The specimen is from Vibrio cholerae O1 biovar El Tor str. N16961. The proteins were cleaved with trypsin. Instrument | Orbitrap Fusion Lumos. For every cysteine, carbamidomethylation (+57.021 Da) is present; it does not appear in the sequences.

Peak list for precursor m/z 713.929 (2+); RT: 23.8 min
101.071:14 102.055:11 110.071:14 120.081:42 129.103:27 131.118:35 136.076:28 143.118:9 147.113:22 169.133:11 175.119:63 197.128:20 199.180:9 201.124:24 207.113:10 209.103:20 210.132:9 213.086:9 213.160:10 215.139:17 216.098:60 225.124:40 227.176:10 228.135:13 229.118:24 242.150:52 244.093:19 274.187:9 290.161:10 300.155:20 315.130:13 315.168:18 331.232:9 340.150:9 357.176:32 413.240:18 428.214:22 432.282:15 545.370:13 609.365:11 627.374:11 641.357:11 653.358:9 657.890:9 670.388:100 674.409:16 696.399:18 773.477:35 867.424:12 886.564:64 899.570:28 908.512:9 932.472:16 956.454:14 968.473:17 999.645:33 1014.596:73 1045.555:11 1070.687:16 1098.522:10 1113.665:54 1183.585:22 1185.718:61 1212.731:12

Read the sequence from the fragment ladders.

With m/z 713.929 and charge 2+, the precursor has a neutral mass of 1425.843 Da.

The y-ion series, read from the C-terminus, with a start of 19.018 (water plus a proton):
y1 147.113: +128.095 = K
y3 331.232: +184.119 = a gap that fits A + L/I (order open)
y4 432.282: +101.050 = T
y5 545.370: +113.088 = L/I
y6 674.409: +129.039 = E
y7 773.477: +99.068 = V
y8 886.564: +113.087 = L/I
y9 999.645: +113.081 = L/I
y10 1070.687: +71.042 = A
y11 1185.718: +115.031 = D
Interval from the last y ion to the full peptide (MH+): 241.13 = a gap that fits L/I + Q (order open)

b series read N-terminus first; origin at a proton (1.007):
b2 242.150: +241.143 = a gap that fits L/I + Q (order open)
b3 357.176: +115.026 = D
b4 428.214: +71.038 = A

From these steps alone: [gap 241.143]DALLVELT[gap 184.119]K. L stands for leucine or isoleucine, which have the same mass.

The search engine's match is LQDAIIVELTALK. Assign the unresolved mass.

LQ weighs 241.143, for the gap of 241.143.
AL weighs 184.121, for the gap of 184.119.
Whole peptide: calculated 1425.844 Da, measured 1425.843.

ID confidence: very high, 99%
Ion assignments: imm(Q) (101.071), imm(E) (102.055), y1-18 (129.103), y1 (147.113), b2-17 (225.124), b2 (242.150), internal DAI (300.155), internal QDA (315.130), y3 (331.232), b3-17 (340.150), b3 (357.176), internal DAII (413.240), b4 (428.214), y4 (432.282), y5 (545.370), y6 (674.409), y7 (773.477), y8 (886.564), y9 (999.645), y10 (1070.687), y11 (1185.718)
Apparently also in the isolation window: TNVVDGQLTIIVR, charge 2, m/z 714.41; its peaks: y1 (175.119), b2 (216.098), y2 (274.187), b3 (315.168), y8 (899.570), y9 (1014.596), y10 (1113.665), y11 (1212.731)